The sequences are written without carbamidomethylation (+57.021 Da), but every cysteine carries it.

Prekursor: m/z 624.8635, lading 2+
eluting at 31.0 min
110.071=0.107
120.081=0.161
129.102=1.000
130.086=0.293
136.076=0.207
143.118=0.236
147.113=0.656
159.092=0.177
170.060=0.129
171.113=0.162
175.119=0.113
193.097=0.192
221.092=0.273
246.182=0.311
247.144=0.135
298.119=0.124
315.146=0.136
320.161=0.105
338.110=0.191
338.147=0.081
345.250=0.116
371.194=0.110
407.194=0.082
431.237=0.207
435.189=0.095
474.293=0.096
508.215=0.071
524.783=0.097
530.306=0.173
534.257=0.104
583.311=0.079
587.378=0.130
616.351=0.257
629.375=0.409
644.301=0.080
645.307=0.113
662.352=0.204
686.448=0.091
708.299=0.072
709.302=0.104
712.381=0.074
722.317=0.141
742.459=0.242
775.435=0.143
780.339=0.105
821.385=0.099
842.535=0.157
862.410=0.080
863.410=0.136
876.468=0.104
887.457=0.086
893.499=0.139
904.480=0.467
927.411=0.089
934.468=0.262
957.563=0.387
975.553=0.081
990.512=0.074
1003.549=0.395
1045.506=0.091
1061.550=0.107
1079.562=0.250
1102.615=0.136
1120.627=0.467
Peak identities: 129.102 (y1-18); 130.086 (y1-17); 136.076 (Y immonium); 147.113 (y1); 246.182 (y2); 345.250 (y3); 371.194 (int. DK[Formyl]V); 407.194 (b3); 435.189 (int. YDK[Formyl]); 474.293 (y4); 534.257 (int. YDK[Formyl]V); 587.378 (y5); 616.351 (prec-17^2); 662.352 (b5); 686.448 (y6); 775.435 (b6); 842.535 (y7); 887.457 (b7-17); 904.480 (b7); 957.563 (y8); 975.553 (a8); 1003.549 (b8); 1102.615 (b9); 1120.627 (y9)
Best candidate: KYDK[Formyl]VLEVVK (90%)
Mods: formylation on K4; Monoisotopic mass: 1247.7125 Da; Precursor mass error: -0.1 ppm; Backbone bonds with an ion: 9 of 9; Measured neutral mass: 1247.712 Da

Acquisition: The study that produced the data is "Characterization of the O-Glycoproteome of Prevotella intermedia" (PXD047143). Origin (species): Prevotella intermedia ATCC 25611 = DSM 20706. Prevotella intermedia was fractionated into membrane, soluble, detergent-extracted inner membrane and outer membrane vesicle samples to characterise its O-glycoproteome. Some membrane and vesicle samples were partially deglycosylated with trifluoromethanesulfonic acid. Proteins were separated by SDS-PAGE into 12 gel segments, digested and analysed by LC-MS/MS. Recorded for this sample: strain: ATCC 25611. The digesting enzyme was trypsin. These spectra were measured on Orbitrap Fusion Lumos.